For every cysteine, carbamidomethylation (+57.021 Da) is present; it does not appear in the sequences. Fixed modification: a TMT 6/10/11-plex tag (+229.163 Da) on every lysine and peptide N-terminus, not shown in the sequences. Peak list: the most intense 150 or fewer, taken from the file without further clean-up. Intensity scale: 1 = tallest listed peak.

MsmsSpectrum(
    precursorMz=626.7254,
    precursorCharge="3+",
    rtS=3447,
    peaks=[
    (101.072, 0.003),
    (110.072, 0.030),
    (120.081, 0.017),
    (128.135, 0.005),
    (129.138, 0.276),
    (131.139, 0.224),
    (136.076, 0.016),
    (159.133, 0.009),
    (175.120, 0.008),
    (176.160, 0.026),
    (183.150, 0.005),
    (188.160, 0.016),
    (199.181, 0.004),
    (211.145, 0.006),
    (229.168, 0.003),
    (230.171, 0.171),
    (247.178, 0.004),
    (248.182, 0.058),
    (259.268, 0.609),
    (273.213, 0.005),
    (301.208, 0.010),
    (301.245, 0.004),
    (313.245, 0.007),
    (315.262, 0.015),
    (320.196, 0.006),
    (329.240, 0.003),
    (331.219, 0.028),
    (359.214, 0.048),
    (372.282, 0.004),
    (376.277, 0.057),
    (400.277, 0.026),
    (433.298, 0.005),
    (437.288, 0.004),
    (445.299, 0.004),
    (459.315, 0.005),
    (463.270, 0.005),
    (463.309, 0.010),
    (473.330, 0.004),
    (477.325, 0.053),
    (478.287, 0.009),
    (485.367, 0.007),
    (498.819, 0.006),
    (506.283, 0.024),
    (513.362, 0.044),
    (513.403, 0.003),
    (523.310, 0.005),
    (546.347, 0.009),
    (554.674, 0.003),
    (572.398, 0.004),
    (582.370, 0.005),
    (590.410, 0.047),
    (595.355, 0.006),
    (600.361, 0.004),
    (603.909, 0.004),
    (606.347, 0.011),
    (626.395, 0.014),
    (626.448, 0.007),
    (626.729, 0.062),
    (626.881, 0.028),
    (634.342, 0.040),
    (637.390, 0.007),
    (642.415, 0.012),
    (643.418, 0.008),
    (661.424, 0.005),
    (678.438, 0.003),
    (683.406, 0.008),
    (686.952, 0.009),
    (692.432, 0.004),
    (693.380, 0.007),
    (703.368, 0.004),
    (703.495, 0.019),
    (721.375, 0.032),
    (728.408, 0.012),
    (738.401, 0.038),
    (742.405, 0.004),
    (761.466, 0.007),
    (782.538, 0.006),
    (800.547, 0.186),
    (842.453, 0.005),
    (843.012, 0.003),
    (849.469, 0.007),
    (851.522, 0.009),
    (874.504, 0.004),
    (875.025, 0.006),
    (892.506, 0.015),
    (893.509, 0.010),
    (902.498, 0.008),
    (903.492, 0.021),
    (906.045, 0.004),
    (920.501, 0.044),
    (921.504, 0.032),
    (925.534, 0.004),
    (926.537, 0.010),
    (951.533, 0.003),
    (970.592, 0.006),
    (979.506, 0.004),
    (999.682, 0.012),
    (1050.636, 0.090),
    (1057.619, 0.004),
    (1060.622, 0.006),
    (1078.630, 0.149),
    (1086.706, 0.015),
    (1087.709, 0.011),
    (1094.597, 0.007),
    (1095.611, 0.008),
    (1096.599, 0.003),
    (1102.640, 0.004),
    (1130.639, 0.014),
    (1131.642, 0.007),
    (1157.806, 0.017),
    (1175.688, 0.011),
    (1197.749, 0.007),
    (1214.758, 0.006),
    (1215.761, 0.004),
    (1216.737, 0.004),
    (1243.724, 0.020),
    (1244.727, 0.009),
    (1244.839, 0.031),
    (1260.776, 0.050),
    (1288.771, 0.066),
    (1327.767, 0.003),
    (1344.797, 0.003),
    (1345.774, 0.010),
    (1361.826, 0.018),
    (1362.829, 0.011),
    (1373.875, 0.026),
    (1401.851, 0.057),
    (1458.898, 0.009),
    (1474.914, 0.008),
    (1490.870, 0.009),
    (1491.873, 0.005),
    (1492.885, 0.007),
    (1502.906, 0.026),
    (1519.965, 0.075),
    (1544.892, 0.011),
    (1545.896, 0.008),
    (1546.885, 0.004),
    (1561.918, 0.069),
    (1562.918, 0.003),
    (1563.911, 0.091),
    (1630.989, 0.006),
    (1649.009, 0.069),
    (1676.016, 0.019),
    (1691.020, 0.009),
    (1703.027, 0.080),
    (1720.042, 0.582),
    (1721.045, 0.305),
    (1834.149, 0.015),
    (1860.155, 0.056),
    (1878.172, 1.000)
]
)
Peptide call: EFQSKPLLTK (prob. 0.99)
PTMs: only the fixed ones
Precursor error: -2.7 ppm
Intensity explained: 50%
Cleavages seen: 9 of 9
Protein: Spore germination protein GerE (gerE, P11470)
Protein positions: 5-14
Species: Bacillus subtilis
Measured neutral mass: 1877.154 Da
Residues whose order the peaks leave open: none
Ion assignments:
101.072 → imm Q
120.081 → imm F
128.135 → tag reporter
129.138 → tag reporter
131.139 → tag reporter
230.171 → intact tag
331.219 → a(1)
359.214 → b(1)
376.277 → y(1)
459.315 → y(2)-H2O
477.325 → y(2)
478.287 → a(2)
506.283 → b(2)
572.398 → y(3)-H2O
590.410 → y(3)
606.347 → a(3)
626.729 → p³⁺
634.342 → b(3)
678.438 → y(8)-NH3²⁺
686.952 → y(8)²⁺
692.432 → b(8)-H2O²⁺
693.380 → a(4)
703.368 → b(4)-H2O
703.495 → y(4)
721.375 → b(4)
782.538 → y(5)-H2O
800.547 → y(5)
1050.636 → a(5)
1060.622 → b(5)-H2O
1078.630 → b(5)
1157.806 → y(6)
1175.688 → b(6)
1244.839 → y(7)
1260.776 → a(7)
1288.771 → b(7)
1401.851 → b(8)
1474.914 → a(9)
1502.906 → b(9)
1519.965 → y(9)
1878.172 → p

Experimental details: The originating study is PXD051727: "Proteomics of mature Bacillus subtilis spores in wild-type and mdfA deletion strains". Species of origin: Bacillus subtilis PY79. Sample details: strain: PY79; material: mature spores; extract: high pH reversed-phase peptide fraction; fraction: 7. The peptides come from proteins digested with trypsin. The experiment used Orbitrap Fusion as its mass spectrometer.